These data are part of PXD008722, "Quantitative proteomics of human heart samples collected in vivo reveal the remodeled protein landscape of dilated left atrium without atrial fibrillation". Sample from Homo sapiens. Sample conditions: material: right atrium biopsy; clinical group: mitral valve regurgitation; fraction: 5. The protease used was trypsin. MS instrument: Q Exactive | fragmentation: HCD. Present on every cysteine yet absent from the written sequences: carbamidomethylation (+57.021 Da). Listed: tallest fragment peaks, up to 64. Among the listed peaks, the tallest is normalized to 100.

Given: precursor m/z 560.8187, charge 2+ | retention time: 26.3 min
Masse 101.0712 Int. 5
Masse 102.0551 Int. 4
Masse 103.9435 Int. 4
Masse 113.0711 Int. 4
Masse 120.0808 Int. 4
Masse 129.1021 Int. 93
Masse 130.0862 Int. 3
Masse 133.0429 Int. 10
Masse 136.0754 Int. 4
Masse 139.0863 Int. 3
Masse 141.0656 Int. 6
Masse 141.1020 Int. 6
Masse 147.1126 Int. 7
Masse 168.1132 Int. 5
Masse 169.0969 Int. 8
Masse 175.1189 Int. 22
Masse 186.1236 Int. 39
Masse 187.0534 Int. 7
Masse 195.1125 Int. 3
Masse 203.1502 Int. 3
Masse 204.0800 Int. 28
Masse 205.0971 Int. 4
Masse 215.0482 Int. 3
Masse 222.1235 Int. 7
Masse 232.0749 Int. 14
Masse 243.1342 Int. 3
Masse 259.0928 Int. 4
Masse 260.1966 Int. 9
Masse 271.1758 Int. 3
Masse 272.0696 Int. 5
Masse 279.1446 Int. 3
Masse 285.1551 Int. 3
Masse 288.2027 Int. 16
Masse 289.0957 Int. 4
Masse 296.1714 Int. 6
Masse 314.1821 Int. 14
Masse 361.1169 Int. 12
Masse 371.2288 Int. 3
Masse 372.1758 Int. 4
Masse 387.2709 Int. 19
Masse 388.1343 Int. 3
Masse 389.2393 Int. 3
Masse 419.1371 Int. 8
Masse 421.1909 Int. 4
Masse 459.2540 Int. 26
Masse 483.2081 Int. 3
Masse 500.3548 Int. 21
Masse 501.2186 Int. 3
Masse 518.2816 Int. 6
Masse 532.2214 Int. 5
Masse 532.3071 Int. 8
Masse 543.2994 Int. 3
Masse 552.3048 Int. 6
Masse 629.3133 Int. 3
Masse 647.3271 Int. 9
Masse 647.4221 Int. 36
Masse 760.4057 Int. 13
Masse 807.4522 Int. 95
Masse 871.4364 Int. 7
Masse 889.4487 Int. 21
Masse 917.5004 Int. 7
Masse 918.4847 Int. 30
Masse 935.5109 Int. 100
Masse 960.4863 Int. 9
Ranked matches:
  GKQCFLVLR, probability 99%
Modifications: only the fixed ones
Formula: C50H85N15O12S
Matched intensity: 55%
Bonds covered: 8 of 8
Source protein: Aspartate--tRNA ligase, cytoplasmic (DARS1, P14868)
Location: 73-81
Taxon: Homo sapiens
Annotation:
175.1189  y1
288.2027  y2
387.2709  y3
500.3548  y4
647.4221  y5
807.4522  y6
935.5109  y7
532.3071  y8++
186.1236  b2
314.1821  b3
271.1758  y2-NH3
918.4847  y7-NH3
168.1132  b2-H2O
169.0969  b2-NH3
296.1714  b3-H2O
552.3048  parent-NH3++
289.0957  internal QC
421.1909  internal CFL
101.0712  immonium Q
120.0808  immonium F
133.0429  immonium C(cam)
Looks chimeric with: CAELEEELK/2 at m/z 560.76, with y1 147.1126, b2 232.0749, y2 260.1966, b3 361.1169, y3 389.2393, y4 518.2816, y5 647.3271, y6 760.4057, y7 889.4487, y8 960.4863